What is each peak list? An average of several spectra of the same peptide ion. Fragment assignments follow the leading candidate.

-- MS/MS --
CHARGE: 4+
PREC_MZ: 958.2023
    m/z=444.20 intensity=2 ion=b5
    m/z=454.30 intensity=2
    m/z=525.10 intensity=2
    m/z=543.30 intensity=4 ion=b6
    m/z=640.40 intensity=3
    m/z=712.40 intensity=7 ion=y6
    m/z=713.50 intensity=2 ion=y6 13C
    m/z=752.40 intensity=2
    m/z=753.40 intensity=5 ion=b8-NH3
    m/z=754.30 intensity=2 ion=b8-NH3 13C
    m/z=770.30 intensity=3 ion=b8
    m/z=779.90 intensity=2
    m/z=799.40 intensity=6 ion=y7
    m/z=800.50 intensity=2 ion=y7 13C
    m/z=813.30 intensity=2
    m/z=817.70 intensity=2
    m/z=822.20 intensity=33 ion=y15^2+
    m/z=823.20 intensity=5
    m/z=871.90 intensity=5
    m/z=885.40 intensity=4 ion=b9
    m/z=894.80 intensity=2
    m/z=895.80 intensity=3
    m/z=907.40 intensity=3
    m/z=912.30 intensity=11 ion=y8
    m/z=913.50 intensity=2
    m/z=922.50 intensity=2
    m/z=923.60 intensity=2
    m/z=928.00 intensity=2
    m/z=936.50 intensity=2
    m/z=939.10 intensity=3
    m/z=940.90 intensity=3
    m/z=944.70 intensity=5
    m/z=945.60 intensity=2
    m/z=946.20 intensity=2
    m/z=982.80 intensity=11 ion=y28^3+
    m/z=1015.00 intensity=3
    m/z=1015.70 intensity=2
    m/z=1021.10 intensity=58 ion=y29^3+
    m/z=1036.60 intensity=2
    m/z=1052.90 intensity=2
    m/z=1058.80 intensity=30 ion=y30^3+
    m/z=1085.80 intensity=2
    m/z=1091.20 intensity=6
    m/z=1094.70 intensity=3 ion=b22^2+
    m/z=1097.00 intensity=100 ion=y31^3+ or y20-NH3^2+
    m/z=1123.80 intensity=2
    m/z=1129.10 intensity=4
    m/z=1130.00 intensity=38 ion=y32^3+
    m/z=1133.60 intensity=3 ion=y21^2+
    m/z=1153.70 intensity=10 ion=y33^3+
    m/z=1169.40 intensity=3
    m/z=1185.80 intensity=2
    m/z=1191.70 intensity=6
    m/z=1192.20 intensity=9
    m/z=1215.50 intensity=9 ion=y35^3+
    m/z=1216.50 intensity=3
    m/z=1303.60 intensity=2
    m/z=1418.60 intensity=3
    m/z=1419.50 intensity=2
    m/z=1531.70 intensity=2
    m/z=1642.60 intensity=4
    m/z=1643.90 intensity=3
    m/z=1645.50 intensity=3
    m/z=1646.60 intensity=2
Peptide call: GEADAVNLDGGFAYIAGHC(cam)GLVPGLGENYLSPHSSER [firm, 99%]
Modifications: carbamidomethylation on C19
Monoisotopic mass: 3828.7802 Da
Backbone bonds with an ion: 12 of 36

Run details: The sample comes from Rattus norvegicus. Precursors were fragmented using CID. Low-resolution MS/MS; allow 0.5 m/z on fragment masses.